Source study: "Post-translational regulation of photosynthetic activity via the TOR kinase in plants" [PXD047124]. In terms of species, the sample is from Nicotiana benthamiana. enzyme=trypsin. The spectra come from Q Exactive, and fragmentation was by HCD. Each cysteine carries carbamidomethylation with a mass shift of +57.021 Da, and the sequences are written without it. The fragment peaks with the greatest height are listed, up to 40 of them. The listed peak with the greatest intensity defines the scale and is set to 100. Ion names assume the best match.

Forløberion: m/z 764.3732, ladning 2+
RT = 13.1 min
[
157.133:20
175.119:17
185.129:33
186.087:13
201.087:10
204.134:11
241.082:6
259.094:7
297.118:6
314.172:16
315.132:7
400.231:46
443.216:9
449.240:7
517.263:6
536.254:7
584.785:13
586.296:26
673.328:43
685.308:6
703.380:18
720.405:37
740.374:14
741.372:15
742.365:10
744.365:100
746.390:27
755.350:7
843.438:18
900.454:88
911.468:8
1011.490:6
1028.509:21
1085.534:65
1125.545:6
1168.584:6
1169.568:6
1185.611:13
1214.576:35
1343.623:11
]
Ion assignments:
157.13: a2
175.12: y1
185.13: b2
186.09: GQ internal
201.09: AE internal
241.08: EE-H2O internal
259.09: EE internal
297.12: EGQ-H2O internal
314.17: b3
315.13: EGQ internal
400.23: y3
443.22: b4
586.30: y5
673.33: y6
744.37: y7
843.44: y8
900.45: y9
1011.49: y10-NH3
1028.51: y10
1085.53: y11
1214.58: y12
1343.62: y13
Candidates, best first:
- LAEEGQGVASGEPQR, firm, 99%
PTMs: none | Precursor mass error: -0.4 ppm | Cleavages seen: 11 of 14 | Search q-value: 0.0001 | Precursor neutral mass: 1526.732 Da